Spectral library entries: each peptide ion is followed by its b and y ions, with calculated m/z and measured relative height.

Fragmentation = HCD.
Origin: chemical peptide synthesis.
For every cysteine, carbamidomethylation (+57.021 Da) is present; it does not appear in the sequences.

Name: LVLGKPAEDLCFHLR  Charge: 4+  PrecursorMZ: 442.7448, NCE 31
(175.12 15) <y1>
(213.16 23) <b2>
(286.67 3) <y4^2+>
(288.20 10) <y2>
(366.68 6) <y5^2+>
(419.87 11) <y10^3+>
(423.23 9) <y6^2+>
(425.26 15) <y3>
(462.57 7) <y11^3+>
(480.74 3) <y7^2+>
(481.58 4) <y12^3+>
(519.27 22) <y13^3+>
(545.26 6) <y8^2+>
(552.30 4) <y14^3+>
(572.33 22) <y4>
(580.78 9) <y9^2+>
(629.31 100) <y10^2+>
(693.35 4) <y11^2+>
(721.86 9) <y12^2+>
(732.36 25) <y5>
(845.45 8) <y6>
(960.47 8) <y7>
(1089.51 11) <y8>
(1160.55 8) <y9>
(1257.60 4) <y10>

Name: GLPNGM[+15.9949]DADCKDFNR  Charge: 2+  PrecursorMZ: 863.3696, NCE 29
(175.12 12) <y1>
(436.23 17) <y3>
(551.26 11) <y4>
(672.77 14) <y11^2+>
(679.35 3) <y5>
(729.79 9) <y12^2+>
(778.32 100) <y13^2+>
(839.38 21) <y6>
(954.41 11) <y7>
(1025.45 19) <y8>
(1140.47 10) <y9>
(1287.51 4) <y10>
(1344.53 4) <y11>

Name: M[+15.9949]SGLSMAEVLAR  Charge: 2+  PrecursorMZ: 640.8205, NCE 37
(175.12 28) <y1>
(235.07 100) <b2>
(246.16 12) <y2>
(292.10 36) <b3>
(359.24 13) <y3>
(405.18 4) <b4>
(458.31 27) <y4>
(492.21 2) <b5>
(587.35 21) <y5>
(658.39 52) <y6>
(789.43 36) <y7>
(876.46 98) <y8>
(989.54 15) <y9>
(1046.57 31) <y10>
(1133.60 15) <y11>

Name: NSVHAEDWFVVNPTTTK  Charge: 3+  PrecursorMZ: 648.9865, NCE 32
(147.11 30) <y1>
(349.21 18) <y3>
(377.16 6) <b7^2+>
(438.21 12) <b4>
(450.26 7) <y4>
(470.20 16) <b8^2+>
(509.25 14) <b5>
(543.74 13) <b9^2+>
(547.31 94) <y5>
(638.29 8) <b6>
(661.35 73) <y6>
(753.32 45) <b7>
(760.42 100) <y7>
(859.49 66) <y8>
(939.40 65) <b8>
(1006.56 19) <y9>
(1086.46 61) <b9>
(1185.53 20) <b10>